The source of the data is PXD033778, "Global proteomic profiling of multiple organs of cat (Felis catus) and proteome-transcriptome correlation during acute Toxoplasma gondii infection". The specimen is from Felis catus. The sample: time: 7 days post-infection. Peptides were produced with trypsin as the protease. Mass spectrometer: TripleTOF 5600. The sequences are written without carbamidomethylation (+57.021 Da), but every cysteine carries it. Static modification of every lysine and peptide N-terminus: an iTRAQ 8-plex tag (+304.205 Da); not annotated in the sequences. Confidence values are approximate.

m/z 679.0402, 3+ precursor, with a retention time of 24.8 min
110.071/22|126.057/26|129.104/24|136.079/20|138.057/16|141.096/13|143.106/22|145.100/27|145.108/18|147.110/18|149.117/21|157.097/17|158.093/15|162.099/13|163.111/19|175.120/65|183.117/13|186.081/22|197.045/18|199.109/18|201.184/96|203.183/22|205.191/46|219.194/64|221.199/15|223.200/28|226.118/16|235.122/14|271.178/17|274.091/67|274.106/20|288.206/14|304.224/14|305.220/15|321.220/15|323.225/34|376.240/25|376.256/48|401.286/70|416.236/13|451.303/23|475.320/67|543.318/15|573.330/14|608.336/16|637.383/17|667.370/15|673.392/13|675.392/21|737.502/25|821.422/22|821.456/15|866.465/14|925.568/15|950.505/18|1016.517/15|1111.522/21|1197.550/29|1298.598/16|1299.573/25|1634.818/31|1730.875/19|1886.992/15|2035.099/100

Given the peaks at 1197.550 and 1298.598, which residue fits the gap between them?
Spacing 101.048 -> threonine (T), residue mass 101.048.

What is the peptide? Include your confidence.
1) KTSCEFTGDILR: 0.99

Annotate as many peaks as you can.
y1	175.12
y2	288.21
y3	401.29
y5	573.33
y7	821.46
y8	950.51
y10	1197.55
y11	1298.60
b1	737.50
b4++	543.32
b9	1634.82
y1-NH3	158.09
y2-NH3	271.18
b10-NH3	1730.88
precursor	2035.10

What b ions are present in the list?
b1, b4 and b9.